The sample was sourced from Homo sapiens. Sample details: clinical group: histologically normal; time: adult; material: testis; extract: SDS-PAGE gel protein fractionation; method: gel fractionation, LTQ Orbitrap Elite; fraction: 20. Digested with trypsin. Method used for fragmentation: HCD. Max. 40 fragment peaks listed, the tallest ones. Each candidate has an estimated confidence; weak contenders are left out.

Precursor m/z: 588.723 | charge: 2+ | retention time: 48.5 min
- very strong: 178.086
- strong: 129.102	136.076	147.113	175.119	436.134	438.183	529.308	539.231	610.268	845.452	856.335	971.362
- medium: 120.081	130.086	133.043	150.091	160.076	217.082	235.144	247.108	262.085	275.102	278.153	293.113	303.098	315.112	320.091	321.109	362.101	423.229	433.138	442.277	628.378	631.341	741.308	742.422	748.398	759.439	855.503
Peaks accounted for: y1 147.11; y2 278.15; y3 438.18; y4 539.23; y5 610.27; y6 741.31; y7 856.34; y8 971.36; b2 321.11; b3 436.13; y1-H2O 129.10; y1-NH3 130.09; b2-H2O 303.10; a1 178.09; a2 293.11; TC[Carbamidomethyl] internal 262.09; DDM internal 362.10; DDMA internal 433.14; imm(C(cam)) 133.04; imm(Y) 136.08
Candidate sequences:
  [Acetyl]-YDDMATC[Carbamidomethyl]MK (prob. 0.99)
Mods: acetylation on the N-terminus and carbamidomethylation on C7 | Molecular formula: C47H73N11O18S3 | Matched intensity: 70% | Cleavages seen: 8 of 8 | From protein: 14-3-3 protein theta (YWHAQ, P27348) | Position in protein: 19-27 | Observed mass: 1175.431 Da | Order taken from the database: none